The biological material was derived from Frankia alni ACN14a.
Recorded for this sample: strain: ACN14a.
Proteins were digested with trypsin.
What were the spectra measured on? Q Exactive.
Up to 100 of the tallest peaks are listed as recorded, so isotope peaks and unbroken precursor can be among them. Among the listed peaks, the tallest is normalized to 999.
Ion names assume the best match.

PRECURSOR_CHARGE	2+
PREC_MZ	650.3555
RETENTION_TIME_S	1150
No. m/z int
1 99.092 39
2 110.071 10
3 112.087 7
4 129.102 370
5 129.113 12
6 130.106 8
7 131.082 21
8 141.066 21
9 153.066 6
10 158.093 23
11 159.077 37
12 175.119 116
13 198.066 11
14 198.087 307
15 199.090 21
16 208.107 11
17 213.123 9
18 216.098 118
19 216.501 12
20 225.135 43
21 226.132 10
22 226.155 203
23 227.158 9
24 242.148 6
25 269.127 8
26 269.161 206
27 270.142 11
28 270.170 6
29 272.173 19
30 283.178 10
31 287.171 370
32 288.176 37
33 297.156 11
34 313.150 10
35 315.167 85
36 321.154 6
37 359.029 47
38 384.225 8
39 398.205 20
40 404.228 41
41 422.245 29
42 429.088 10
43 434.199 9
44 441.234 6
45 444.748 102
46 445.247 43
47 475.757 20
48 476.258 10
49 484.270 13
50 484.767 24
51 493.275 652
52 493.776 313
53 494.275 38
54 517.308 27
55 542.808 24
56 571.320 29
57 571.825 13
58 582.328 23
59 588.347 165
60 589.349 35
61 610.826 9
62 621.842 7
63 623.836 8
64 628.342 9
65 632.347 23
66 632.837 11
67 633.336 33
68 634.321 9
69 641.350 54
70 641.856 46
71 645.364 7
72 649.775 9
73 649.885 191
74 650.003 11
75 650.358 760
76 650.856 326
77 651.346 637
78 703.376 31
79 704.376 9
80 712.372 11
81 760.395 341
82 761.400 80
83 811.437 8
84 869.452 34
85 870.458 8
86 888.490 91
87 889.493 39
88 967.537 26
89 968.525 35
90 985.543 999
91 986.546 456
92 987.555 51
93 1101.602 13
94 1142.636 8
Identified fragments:
985.543	y10
650.358	prec^2+
493.275	y10^2+
986.546	y10 isotope
287.171	a4
760.395	y8
650.856	prec^2+ isotope
493.776	y10^2+ isotope
198.087	b3-H2O
226.155	int. PK
588.347	y6
216.098	b3
175.119	y1
444.748	y9^2+
888.490	y9
315.167	b4
761.400	y8 isotope
641.350	prec-H2O^2+
987.555	y10 2nd isotope
641.856	prec-H2O^2+ isotope
445.247	y9^2+ isotope
404.228	y4
889.493	y9 isotope
494.275	y10^2+ 2nd isotope
288.176	a4 isotope
159.077	b2
968.525	y10-NH3
589.349	y6 isotope
703.376	y7
571.320	y12^2+
517.308	y5
967.537	y10-H2O
542.808	y11^2+
582.328	int. PKGDAL
158.093	y1-NH3
199.090	b3-H2O isotope
131.082	a2
141.066	b2-H2O
398.205	int. PKGD
484.270	y10-H2O^2+
571.825	y12^2+ isotope
129.113	immonium R
297.156	b4-H2O
283.178	int. PKG
227.158	int. PK isotope
704.376	y7 isotope
621.842	y13^2+
112.087	immonium R-NH3
242.148	int. ALG
Likeliest peptide: GTGVPKGDALGTAR
Conf.: very high, 99%
Competing matches: nothing close
Formula: C54H94N18O19; Precursor mass error: +1.7 ppm; Intensity explained: 76%; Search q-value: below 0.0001; Taxon: Frankia alni; Observed mass: 1298.696 Da; Order taken from the database: G11-A13